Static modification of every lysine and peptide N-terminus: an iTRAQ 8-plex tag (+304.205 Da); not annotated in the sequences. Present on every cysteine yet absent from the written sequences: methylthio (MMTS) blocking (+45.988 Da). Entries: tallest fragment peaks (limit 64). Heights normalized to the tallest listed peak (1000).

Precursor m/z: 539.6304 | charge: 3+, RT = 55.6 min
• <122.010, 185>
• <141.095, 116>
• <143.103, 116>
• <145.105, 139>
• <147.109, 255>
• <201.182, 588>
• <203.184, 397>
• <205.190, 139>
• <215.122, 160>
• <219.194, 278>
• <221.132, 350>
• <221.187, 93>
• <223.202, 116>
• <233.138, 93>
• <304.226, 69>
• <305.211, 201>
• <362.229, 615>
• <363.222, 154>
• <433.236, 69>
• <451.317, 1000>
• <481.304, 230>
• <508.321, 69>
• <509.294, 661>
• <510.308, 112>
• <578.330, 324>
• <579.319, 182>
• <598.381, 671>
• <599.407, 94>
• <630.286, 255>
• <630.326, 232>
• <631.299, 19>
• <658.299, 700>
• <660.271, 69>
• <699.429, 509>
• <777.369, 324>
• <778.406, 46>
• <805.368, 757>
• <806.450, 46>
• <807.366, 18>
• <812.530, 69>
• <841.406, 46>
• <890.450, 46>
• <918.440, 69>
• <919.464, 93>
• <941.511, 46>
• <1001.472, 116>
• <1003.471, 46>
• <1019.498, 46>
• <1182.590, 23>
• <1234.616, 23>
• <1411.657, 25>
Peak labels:
y1: 451.317
y2: 598.381
y3: 699.429
y4: 812.530
b1: 362.229
b2: 509.294
b3: 658.299
b4: 805.368
b5: 918.440
b6: 1019.498
b6-H2O: 1001.472
a2: 481.304
a4: 777.369
a5: 890.450
cleaved tag: 305.211
Match: GFCFITFK (99%)
PTMs: only the fixed ones
Elemental formula: C63[13C]14H117N15[15N]2O16S2
Calculated monoisotopic mass: 1615.8716 Da
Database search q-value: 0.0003
From protein: Heterogeneous nuclear ribonucleoprotein D0 (HNRNPD, Q14103)
Organism: Homo sapiens
Observed mass: 1615.869 Da

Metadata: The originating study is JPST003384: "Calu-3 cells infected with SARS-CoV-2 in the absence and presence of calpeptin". In terms of species, the sample is from Homo sapiens. Experimental condition: strain: Calu-3; material: cells. enzyme=trypsin. MS/MS acquired on TripleTOF 5600.